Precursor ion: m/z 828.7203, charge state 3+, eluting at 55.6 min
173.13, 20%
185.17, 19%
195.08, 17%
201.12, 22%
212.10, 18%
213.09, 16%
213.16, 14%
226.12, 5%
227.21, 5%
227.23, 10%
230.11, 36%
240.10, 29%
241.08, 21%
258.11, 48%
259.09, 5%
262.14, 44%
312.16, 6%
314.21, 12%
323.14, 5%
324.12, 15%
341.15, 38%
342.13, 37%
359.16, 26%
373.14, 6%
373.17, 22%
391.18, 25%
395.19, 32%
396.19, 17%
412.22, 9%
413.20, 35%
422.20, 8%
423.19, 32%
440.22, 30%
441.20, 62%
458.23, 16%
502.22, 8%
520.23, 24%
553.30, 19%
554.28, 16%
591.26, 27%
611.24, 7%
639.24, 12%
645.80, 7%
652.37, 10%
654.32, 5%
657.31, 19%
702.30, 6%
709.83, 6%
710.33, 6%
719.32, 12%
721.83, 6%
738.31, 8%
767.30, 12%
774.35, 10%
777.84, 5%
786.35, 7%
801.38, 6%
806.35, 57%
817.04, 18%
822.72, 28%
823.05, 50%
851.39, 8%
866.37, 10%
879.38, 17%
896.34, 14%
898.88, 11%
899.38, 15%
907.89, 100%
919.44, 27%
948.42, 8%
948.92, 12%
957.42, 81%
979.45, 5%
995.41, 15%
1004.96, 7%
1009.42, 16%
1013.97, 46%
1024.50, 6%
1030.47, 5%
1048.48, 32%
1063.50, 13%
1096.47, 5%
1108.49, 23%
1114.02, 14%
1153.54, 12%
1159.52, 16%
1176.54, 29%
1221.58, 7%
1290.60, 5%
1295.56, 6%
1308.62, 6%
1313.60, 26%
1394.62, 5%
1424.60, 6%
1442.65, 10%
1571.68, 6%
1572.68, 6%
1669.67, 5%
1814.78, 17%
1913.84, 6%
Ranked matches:
1. QETVIVGGEEEHQEISQAEEDK, probability 99%
PTMs: none; Cleavages seen: 18 of 21; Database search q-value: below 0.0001; Protein's organism: Danio rerio; Measured neutral mass: 2483.139 Da
Peak assignments:
  907.89 y16++
  957.42 y17++
  441.20 b4-NH3
  806.35 y7
  823.05 p-NH3+++
  258.11 b2
  1013.97 y18++
  262.14 y2
  341.15 b3-H2O
  342.13 b3-NH3
  230.11 a2
  1048.48 y9
  440.22 b4-H2O
  1176.54 y10
  240.10 b2-H2O
  822.72 p-H2O+++
  591.26 y5
  919.44 y8
  359.16 b3
  1313.60 y11
  391.18 y3
  520.23 y4
  373.17 y3-H2O
  201.12 internal-TV
  241.08 b2-NH3
  173.13 internal-TV-CO
  657.31 y11++
  185.17 internal-VI-CO
  553.30 b5-H2O
  879.38 y15++
  1814.78 y16
  458.23 b4
  554.28 b5-NH3
  1159.52 y10-NH3
  899.38 y16-NH3++
  1114.02 y20++
  213.16 internal-VI
  1063.50 y19++
  314.21 internal-TVI
  1153.54 b11-H2O
  948.92 y17-NH3++
  719.32 y6
  898.88 y16-H2O++
  774.35 b14-H2O++
  1442.65 y12
  652.37 b6-H2O
  502.22 y4-H2O
  948.42 y17-H2O++
  645.80 b12-H2O++
  786.35 y13++
  1004.96 y18-H2O++
  1913.84 y17
  1024.50 b10-H2O
  1572.68 y13 M+1
  721.83 y12++
  702.30 y6-NH3
  710.33 b13-NH3++
  373.14 internal-GGEE
  1308.62 b12
  709.83 b13-H2O++
  1571.68 y13
  259.09 internal-EE
  1030.47 y9-H2O
  1290.60 b12-H2O

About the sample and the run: The sample was obtained from Danio rerio. For digestion, trypsin was used. Fragmentation used: HCD.